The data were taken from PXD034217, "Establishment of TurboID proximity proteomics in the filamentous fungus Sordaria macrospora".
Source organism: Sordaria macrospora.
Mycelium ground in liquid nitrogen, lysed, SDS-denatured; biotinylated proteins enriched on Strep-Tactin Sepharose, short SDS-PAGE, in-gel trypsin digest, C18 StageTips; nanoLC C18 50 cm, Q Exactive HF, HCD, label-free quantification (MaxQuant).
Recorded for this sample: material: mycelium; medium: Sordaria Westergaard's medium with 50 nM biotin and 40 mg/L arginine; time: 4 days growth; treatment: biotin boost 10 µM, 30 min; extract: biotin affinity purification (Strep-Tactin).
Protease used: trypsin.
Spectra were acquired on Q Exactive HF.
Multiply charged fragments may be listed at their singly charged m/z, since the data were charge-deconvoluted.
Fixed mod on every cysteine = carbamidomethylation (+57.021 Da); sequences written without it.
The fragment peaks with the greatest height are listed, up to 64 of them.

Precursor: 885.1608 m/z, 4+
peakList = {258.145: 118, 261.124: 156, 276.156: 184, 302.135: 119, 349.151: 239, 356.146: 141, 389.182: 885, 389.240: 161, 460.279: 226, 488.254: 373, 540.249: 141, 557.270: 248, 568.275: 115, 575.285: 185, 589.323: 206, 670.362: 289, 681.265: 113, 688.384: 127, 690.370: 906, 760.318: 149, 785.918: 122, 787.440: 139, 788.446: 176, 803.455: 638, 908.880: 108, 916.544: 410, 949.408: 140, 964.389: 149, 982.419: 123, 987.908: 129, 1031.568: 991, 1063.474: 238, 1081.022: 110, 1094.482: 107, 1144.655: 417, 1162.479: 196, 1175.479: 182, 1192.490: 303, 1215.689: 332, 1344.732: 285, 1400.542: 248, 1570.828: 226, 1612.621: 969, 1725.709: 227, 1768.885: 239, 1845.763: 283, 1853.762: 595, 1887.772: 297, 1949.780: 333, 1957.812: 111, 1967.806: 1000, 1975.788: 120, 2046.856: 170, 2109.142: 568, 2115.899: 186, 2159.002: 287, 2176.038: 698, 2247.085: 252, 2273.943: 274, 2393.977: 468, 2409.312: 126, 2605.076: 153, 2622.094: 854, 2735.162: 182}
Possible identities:
* YGQSAGNVGDEGGVAPDIQNPEEALDLITEAIEK with a calcium ion in place of two protons (+37.947 Da) (unlocalised) (confidence 0.90)
Protein's organism: Sordaria macrospora | Precursor neutral mass: 3536.614 Da
Peak annotations: 258.145 y2-H2O, 276.156 y2, 302.135 internal-TEA, 349.151 b3, 356.146 internal-PEE, 389.240 y3, 460.279 y4, 589.323 y5, 690.370 y6, 785.918 y14²⁺, 803.455 y7, 916.544 y8, 949.408 b10, 1031.568 y9, 1144.655 y10, 1175.479 b13-NH3, 1192.490 b13, 1215.689 y11, 1344.732 y12, 1570.828 y14, 1612.621 b17, 1725.709 b18, 1853.762 b19, 1949.780 b20-H2O, 1967.806 b20, 2046.856 b21-H2O, 2159.002 y19-NH3, 2176.038 y19, 2247.085 y20, 2393.977 b24, 2605.076 b26-NH3, 2622.094 b26, 2735.162 b27